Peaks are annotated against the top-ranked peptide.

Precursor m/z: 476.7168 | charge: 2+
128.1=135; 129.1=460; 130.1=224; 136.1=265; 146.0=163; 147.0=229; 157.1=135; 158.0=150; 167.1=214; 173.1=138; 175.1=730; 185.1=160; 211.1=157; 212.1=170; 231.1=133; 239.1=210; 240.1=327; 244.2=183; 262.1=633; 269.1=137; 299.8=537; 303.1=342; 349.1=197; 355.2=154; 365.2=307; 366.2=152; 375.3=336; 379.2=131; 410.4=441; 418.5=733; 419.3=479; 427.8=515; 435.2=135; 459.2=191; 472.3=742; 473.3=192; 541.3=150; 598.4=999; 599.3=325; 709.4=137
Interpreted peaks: 175.1 y1 +R; 262.1 y2 +S; 375.3 y3 +L; 472.3 y4 +P; 157.1 y1-H2O; 158.0 y1-NH3; 244.2 y2-H2O; 541.3 y5-H3PO4; 598.4 y6-H3PO4; 299.8 y6-H3PO4 2+; 239.1 b2-H2O; 240.1 b2-NH3; 427.8 prec-H3PO4 2+; 473.3 y4 iso1; 599.3 y6-H3PO4 iso1
Best match: QQGS[Phospho]PLSR
Confidence: high, 99%
Elemental formula: C35H62N13O16P | Error: +1.6 ppm | Share of listed intensity explained: 51% | Bond coverage: 4 of 7 | From protein: ARF GTPase-activating protein GIT2 (Git2, Q9JLQ2) | Residues: 356-363 | Neutral mass: 951.419 Da

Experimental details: The sample was prepared from Mus musculus. Note that the instrument was Orbitrap Fusion Lumos. Fragments were measured at unit resolution, so match them within 0.5 m/z.